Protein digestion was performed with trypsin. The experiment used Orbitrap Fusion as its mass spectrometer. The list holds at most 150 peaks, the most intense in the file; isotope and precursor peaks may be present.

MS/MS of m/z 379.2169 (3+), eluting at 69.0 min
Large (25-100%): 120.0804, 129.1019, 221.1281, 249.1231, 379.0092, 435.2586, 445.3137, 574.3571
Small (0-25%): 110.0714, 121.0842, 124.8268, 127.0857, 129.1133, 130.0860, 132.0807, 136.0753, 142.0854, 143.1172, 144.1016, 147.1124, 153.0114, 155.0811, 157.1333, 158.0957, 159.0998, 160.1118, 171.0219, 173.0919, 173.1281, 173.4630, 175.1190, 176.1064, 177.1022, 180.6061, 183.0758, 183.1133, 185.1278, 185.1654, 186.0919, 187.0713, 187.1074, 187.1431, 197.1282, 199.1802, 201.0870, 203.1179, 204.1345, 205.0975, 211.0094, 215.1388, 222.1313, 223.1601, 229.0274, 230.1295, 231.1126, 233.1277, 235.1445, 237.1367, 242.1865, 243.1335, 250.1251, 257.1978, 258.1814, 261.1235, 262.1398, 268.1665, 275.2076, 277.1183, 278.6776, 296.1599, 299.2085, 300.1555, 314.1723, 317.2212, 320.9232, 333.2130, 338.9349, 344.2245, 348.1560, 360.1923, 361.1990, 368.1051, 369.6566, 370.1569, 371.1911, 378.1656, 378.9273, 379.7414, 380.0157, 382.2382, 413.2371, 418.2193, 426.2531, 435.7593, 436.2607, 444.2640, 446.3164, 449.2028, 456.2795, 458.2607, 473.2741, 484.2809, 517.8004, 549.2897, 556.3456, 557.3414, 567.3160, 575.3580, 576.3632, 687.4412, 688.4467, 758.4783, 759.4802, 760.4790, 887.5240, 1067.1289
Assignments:
  120.0804 F immonium
  121.0842 F immonium isotope
  129.1019 y1-H2O+
  130.0860 y1-NH3+
  147.1124 y1+
  157.1333 int AL-CO
  173.0919 int EA-CO
  183.0758 int EA-H2O
  185.1278 int AL
  187.0713 int EG
  201.0870 int EA
  215.1388 int LE-CO
  221.1281 a2+
  222.1313 a2+ isotope
  223.1601 y4++
  231.1126 b2-H2O+
  242.1865 int IK
  243.1335 int LE
  249.1231 b2+
  250.1251 b2+ isotope
  257.1978 y2-H2O+
  258.1814 y2-NH3+
  275.2076 y2+
  277.1183 int FE
  278.6776 y5-H2O++
  296.1599 int EAL-H2O
  299.2085 int GIK
  300.1555 int LEG
  314.1723 int EAL
  344.2245 y6++
  348.1560 int FEA
  371.1911 int ALEG
  413.2371 int LEGI
  435.2586 y8-H2O++
  435.7593 y8-H2O++ isotope
  436.2607 y8-H2O++ 2nd isotope
  444.2640 y8++
  445.3137 y4+
  446.3164 y4+ isotope
  449.2028 b4+
  517.8004 y9++
  556.3456 y5-H2O+
  574.3571 y5+
  575.3580 y5+ isotope
  576.3632 y5+ 2nd isotope
  687.4412 y6+
  688.4467 y6+ isotope
  758.4783 y7+
  759.4802 y7+ isotope
  887.5240 y8+
Possible peptides:
  TFEALEGIKK | 0.99
Modified residues: none; Calculated mass: 1134.6285 Da; Precursor error: +0.3 ppm; Matched intensity: 67%; Backbone bonds with an ion: 8 of 9; Measured neutral mass: 1134.629 Da